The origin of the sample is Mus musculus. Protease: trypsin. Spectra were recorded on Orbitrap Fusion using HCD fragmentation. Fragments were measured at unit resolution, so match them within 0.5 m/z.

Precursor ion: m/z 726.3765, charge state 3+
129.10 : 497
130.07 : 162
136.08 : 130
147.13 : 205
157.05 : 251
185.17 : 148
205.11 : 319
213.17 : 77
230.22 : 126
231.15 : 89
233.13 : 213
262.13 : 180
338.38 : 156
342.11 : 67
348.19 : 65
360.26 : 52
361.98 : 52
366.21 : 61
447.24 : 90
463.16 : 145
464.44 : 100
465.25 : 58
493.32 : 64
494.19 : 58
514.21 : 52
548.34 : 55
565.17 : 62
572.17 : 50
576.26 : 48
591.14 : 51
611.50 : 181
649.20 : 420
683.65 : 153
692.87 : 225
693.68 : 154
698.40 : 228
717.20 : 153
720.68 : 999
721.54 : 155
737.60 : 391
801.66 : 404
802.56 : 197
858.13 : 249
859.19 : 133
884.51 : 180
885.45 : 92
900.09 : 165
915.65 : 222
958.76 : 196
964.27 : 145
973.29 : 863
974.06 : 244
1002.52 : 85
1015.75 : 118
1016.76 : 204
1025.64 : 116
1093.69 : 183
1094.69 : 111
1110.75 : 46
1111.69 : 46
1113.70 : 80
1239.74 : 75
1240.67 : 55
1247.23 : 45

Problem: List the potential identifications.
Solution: TMDDLKSEELAREIVGKDK (0.99)

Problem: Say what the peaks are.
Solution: 147.13 (y1), 262.13 (y2), 447.24 (y4), 1015.75 (y9), 565.17 (y10++), 737.60 (y13++), 801.66 (y14++), 858.13 (y15++), 915.65 (y16++), 973.29 (y17++), 649.20 (y17+++), 692.87 (y18+++), 233.13 (b2), 348.19 (b3), 463.16 (b4), 576.26 (b5), 958.76 (b17++), 129.10 (y1-H2O), 1110.75 (y10-H2O), 1111.69 (y10-NH3), 1239.74 (y11-H2O), 964.27 (y17-H2O++), 205.11 (a2), 548.34 (a5), 720.68 (precursor-H2O+++), 1240.67 (y11-H2O isotope)

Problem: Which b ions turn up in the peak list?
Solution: b2, b3, b4, b5 and b17.

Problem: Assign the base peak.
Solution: m/z 720.68 is identified as precursor-H2O+++, representing the whole peptide after loss of water.

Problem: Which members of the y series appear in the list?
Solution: y1, y2, y4, y9, y10, y13, y14, y15, y16, y17 and y18.

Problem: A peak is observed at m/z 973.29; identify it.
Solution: The ion y17++ gives the peak at m/z 973.29; it corresponds to the last 17 residues (DDLKSEELAREIVGKDK), charge 2+.